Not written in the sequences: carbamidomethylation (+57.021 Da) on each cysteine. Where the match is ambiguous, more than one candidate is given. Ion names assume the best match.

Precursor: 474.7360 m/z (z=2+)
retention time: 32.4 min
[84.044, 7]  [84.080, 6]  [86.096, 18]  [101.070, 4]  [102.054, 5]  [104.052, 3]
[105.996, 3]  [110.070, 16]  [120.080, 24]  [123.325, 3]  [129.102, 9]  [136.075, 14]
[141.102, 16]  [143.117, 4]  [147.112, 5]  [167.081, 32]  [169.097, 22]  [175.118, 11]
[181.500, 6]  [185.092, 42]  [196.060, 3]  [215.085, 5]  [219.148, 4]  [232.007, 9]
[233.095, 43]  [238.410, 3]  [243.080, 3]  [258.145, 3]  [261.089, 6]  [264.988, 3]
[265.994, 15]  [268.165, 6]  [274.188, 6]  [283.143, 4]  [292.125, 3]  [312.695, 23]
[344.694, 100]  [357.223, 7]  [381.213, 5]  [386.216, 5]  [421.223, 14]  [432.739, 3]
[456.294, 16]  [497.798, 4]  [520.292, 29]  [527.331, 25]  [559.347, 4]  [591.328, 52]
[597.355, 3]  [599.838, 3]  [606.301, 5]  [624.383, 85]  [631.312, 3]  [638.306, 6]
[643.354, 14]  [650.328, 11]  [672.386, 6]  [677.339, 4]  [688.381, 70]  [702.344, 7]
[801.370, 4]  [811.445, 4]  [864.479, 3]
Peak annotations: y1 +R (175.118), y2 +V (274.188), y3 +M[Oxidation] (421.223), y4 +V (520.292), y5 +A (591.328), y6 +P (688.381), y6(2+) (344.694), b2 +EM (261.089), y3-CH4SO (357.223), y4-CH4SO (456.294), y5-CH4SO (527.331), y6-CH4SO (624.383), y6-CH4SO(2+) (312.695), b2-H2O (243.080), a1 (102.054), a2 (233.095), PAV internal (268.165), imm(E-H2O) (84.044), imm(M) (104.052)
Peptide: EMPAVM[Oxidation]VR
Confidence: firm
Alternative assignments: n/a
Modified residues: oxidation on M6; Chemical formula: C39H69N11O12S2; Theoretical neutral mass: 947.4569 Da; Backbone bonds with an ion: 6 of 7; Organism: Toxoplasma gondii; Order not fixed by the main ion series: E1-M2

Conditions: The sample derives from Toxoplasma gondii ME49. The sample: strain: ME49; extract: in-gel tryptic digest. Protein digestion was performed with trypsin. Measurements were performed with Orbitrap Eclipse as the instrument.